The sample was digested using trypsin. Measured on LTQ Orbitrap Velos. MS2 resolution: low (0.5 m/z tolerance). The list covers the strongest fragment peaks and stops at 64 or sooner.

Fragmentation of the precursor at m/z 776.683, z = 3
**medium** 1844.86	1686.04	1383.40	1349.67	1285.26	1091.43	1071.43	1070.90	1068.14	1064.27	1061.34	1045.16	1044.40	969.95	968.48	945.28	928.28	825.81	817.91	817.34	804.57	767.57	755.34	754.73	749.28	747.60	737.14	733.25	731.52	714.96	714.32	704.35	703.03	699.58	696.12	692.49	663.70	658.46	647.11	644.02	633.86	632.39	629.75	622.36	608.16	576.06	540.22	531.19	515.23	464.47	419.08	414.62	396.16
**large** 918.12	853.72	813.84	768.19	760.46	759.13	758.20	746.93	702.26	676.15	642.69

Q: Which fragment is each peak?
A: 702.26 (y6), 817.34 (y7), 945.28 (y8), 1044.40 (y9), 696.12 (y13(2+)), 768.19 (y15(2+)), 825.81 (y16(2+)), 853.72 (y17(2+)), 918.12 (y18(2+)), 969.95 (y19(2+)), 676.15 (y20(3+)), 1070.90 (y21(2+)), 642.69 (b14(2+)), 1383.40 (b15), 692.49 (b15(2+)), 813.84 (b17(2+)), 1091.43 (b22(2+)), 928.28 (y8-17), 658.46 (y12-18(2+)), 633.86 (b14-18(2+))

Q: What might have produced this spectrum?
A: GMDSCKGDSGGAFAVQDPNDKTK
Assignment confidence: 99%
Other contenders: none in contention

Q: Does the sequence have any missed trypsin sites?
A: Count: 2. Location: after K6 and K21.

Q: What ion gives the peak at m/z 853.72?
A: At m/z 853.72: y17(2+), corresponding to the last 17 residues (GDSGGAFAVQDPNDKTK), charge 2+.

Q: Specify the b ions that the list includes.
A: b14, b15, b17 and b22.